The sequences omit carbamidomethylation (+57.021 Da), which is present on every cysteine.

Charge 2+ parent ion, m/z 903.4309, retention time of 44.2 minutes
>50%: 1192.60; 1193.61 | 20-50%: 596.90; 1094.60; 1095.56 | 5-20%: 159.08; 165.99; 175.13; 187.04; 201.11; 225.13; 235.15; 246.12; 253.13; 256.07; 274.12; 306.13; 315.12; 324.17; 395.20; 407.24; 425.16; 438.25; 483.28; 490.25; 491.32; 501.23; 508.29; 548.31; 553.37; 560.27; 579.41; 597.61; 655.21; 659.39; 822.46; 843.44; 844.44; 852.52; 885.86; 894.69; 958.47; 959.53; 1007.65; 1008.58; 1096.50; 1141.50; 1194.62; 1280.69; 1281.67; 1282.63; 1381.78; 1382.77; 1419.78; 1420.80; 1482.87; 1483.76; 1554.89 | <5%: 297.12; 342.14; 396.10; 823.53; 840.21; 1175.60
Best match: DASLGGIPHDTYAMTTR (prob. 99%)
Modifications: none
Mass error: +3.2 ppm
Bond coverage: 11 of 16
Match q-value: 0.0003
Taxon: Trypanosoma brucei
Observed mass: 1804.847 Da
Interpreted peaks:
mz,ion
159.08,a2
175.13,y1
187.04,b2
246.12,a3
256.07,b3-H2O
274.12,b3
483.28,b6-H2O
490.25,y4-H2O
501.23,b6
508.29,y4
548.31,y9++
579.41,y5
596.90,y10++
843.44,y7
844.44,y7 M+1
894.69,precursor-H2O++
958.47,y8
959.53,y8 M+1
1095.56,y9
1096.50,y9 M+1
1175.60,y10-NH3
1192.60,y10
1193.61,y10 M+1
1280.69,b13-H2O
1281.67,b13-H2O M+1
1419.78,y13
1420.80,y13 M+1

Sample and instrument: In terms of species, the sample is from Trypanosoma brucei. Sample conditions: strain: procyclic form 29-13; material: mitochondrial extract; extract: streptavidin pulldown of biotinylated proteins; genotype: RESC6-TurboID, RESC14 RNAi. The proteins underwent trypsin digestion. Tandem mass spectra were obtained on Orbitrap Fusion Lumos by means of HCD fragmentation. Low-resolution MS/MS; allow 0.5 m/z on fragment masses.